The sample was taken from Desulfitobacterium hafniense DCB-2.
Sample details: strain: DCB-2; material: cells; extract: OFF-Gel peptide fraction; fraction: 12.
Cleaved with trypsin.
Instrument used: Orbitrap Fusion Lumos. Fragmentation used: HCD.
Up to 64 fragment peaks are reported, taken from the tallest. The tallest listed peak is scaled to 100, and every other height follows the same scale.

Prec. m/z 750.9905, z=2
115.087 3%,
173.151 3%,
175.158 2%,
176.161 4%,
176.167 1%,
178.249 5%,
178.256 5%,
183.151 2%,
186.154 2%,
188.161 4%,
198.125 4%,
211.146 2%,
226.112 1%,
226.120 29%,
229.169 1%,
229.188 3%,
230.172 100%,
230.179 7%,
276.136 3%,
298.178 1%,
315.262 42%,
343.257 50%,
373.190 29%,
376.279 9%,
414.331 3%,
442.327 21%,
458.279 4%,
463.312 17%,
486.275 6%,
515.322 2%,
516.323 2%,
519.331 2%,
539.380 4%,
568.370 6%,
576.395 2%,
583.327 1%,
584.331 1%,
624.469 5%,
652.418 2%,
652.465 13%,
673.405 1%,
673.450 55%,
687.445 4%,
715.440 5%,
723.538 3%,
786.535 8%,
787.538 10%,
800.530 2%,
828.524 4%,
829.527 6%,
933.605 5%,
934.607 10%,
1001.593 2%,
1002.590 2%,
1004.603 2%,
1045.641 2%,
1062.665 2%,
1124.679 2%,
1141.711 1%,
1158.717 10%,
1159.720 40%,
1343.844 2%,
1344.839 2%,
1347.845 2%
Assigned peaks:
  376.28 y1
  463.31 y2
  576.40 y3
  673.45 y4
  786.54 y5
  933.61 y6
  1158.72 y8
  343.26 b1
  568.37 b3
  715.44 b4
  828.52 b5
  315.26 a1
  687.45 a4
  800.53 a5
  298.18 int PIS
  373.19 int PQF
  486.28 int PQFL
  583.33 int PQFLP
  230.17 tag ion
Best match: [TMT6plex]-IPQFLPISK[TMT6plex]
ID confidence: confident, 99%
Could also be: n/a
Modifications: a TMT 6/10/11-plex tag on the N-terminus and a TMT 6/10/11-plex tag on K9
Cleavages seen: 7 of 8
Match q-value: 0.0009
Organism: Desulfitobacterium hafniense
Order taken from the database: P2-Q3